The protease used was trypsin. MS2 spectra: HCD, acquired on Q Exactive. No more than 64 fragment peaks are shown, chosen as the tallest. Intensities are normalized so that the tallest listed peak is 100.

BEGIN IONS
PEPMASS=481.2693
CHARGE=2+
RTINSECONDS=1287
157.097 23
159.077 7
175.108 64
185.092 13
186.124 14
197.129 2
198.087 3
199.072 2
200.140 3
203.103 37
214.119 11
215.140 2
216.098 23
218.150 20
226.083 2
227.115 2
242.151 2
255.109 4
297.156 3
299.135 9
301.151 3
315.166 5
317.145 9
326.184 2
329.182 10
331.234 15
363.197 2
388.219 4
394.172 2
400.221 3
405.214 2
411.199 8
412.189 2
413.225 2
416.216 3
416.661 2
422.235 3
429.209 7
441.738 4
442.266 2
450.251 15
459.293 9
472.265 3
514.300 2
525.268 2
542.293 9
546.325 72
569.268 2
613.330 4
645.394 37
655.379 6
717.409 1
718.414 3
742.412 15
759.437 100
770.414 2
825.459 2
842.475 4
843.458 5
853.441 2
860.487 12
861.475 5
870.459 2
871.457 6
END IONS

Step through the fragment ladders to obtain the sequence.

The precursor appears at m/z 481.2693 with charge 2+; its neutral mass is 960.524 Da.

y ladder (C-terminus first), start = water + proton (19.018):
y2 218.150: +199.132 = a gap that may be A + K (this step gives no order)
y3 331.234: +113.084 = L/I
y4 459.293: +128.059 = Q
y5 546.325: +87.032 = S
y6 645.394: +99.069 = V
y7 759.437: +114.043 = N
y8 860.487: +101.050 = T
Intact peptide (MH+) less the final y ion: 101.04 = T

b-ion ladder, read starting at the N-terminus, from a single proton (1.007):
b2 203.103: +202.096 = a gap that may be A + M, or T + T (this step gives no order)
b3 317.145: +114.042 = N
b4 416.216: +99.071 = V

What the steps support is TTNVSQL[gap 199.132]; they leave the rest open. Any L could be I.

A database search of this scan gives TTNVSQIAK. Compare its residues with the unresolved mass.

AK accounts for the 199.132 gap (calc. 199.132).
Its calculated mass is 960.524 Da, and the precursor gives 960.524.

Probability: 99%
Labelled peaks:
m/z 218.15: y(2)
m/z 331.23: y(3)
m/z 459.29: y(4)
m/z 546.33: y(5)
m/z 645.39: y(6)
m/z 759.44: y(7)
m/z 860.49: y(8)
m/z 203.10: b(2)
m/z 317.15: b(3)
m/z 416.22: b(4)
m/z 200.14: y(2)-18
m/z 442.27: y(4)-17
m/z 742.41: y(7)-17
m/z 842.48: y(8)-18
m/z 843.46: y(8)-17
m/z 422.24: y(8)-17^2
m/z 185.09: b(2)-18
m/z 299.14: b(3)-18
m/z 175.11: a(2)
m/z 388.22: a(4)
m/z 472.27: prec-18^2
m/z 186.12: internal NV-28
m/z 198.09: internal TN-18
m/z 214.12: internal NV
m/z 216.10: internal TN
m/z 242.15: internal QI
m/z 297.16: internal TNV-18
m/z 301.15: internal NVS
m/z 315.17: internal TNV
m/z 329.18: internal SQI
m/z 400.22: internal SQIA
m/z 429.21: internal NVSQ